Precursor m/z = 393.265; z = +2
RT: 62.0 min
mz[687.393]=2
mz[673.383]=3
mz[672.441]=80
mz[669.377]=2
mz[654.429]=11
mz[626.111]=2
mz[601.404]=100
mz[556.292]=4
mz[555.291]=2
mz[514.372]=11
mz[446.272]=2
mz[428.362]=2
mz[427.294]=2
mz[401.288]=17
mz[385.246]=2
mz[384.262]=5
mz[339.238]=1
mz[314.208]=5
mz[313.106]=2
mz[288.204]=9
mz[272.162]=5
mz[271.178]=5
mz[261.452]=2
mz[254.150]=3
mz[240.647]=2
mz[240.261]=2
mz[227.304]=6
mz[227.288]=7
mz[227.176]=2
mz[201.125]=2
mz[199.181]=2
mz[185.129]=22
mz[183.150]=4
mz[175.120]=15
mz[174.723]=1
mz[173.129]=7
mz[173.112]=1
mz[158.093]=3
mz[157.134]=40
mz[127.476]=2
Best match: IASILLR
Chance of being right: 85%
Alternative assignments: another sequence or form - 15%
Modified residues: none | Chemical formula: C36H68N10O9 | Explained intensity: 88% | Stretches of unproven order: none
Peak annotations: y1 (175.120); y2 (288.204); y3 (401.288); y4 (514.372); y5 (601.404); y6 (672.441); b2 (185.129); b3 (272.162); b4 (385.246); y1-NH3 (158.093); y2-NH3 (271.178); y6-H2O (654.429); b3-H2O (254.150); a2 (157.134); precursor-H2O^2 (384.262); internal-SI-CO (173.129); internal-IL-CO (199.181); internal-SI (201.125); internal-IL (227.176); internal-SIL (314.208); internal-SILL (427.294)

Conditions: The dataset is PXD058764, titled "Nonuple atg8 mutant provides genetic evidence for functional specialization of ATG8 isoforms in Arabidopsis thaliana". The sample was taken from Arabidopsis thaliana. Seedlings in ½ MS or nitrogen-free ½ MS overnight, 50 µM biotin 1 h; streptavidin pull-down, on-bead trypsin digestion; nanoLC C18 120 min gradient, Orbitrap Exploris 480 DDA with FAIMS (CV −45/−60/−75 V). Experimental condition: strain: Col-0; material: seedlings, 7-day-old; extract: streptavidin pull-down of biotinylated proteins, on-bead trypsin digest. The peptides result from digestion with trypsin. Acquisition: HCD on Orbitrap Exploris 480.